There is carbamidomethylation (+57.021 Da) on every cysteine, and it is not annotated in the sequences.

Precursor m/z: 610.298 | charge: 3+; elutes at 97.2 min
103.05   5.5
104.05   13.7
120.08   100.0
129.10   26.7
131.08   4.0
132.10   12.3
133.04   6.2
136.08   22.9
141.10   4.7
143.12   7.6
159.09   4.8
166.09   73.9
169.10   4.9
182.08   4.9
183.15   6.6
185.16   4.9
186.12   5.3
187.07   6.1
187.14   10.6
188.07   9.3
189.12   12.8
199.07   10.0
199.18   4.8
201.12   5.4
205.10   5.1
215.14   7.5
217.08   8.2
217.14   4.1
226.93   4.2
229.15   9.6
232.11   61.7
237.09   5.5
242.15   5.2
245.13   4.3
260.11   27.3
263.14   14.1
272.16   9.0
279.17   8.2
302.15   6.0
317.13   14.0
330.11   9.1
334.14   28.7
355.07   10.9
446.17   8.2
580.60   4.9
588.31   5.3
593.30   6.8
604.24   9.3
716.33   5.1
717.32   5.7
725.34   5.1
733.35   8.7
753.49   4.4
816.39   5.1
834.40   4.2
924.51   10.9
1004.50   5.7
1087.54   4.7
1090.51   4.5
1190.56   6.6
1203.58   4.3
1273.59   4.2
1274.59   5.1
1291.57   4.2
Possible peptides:
1. CVGETGLGKSTLMDTLF (confidence 0.50)
2. CVGETGIGKSTLMDTLF (confidence 0.50)
Mass alone cannot separate the I and L versions.
Fragment annotation under the best match: 120.08 [immonium F], 166.09 [y1], 232.11 [a2], 260.11 [b2], 317.13 [b3], 104.05 [immonium M], 187.14 [internal TL-CO], 199.07 [internal DT-H2O], 604.24 [b6], 272.16 [internal TGL], 446.17 [b4], 279.17 [y2], 217.08 [internal DT], 215.14 [internal TL], 593.30 [b12-H2O++], 133.04 [a1], 187.07 [internal GE], 717.32 [b7], 186.12 [internal GK], 716.33 [b14-H2O++], 725.34 [b14++], 1090.51 [b11], 245.13 [internal LM], 1203.58 [b12], 217.14 [internal LM-CO]

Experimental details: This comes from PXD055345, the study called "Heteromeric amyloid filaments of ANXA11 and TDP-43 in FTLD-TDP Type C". Sample organism: Homo sapiens. Conditions of this sample: material: prefrontal cortex, sarkosyl-insoluble filament extract; clinical group: FTLD-TDP type C; extract: sarkosyl-insoluble, chymotrypsin digest; fraction: 4. The peptides result from digestion with chymotrypsin. Recorded with HCD fragmentation (instrument: Q Exactive Plus).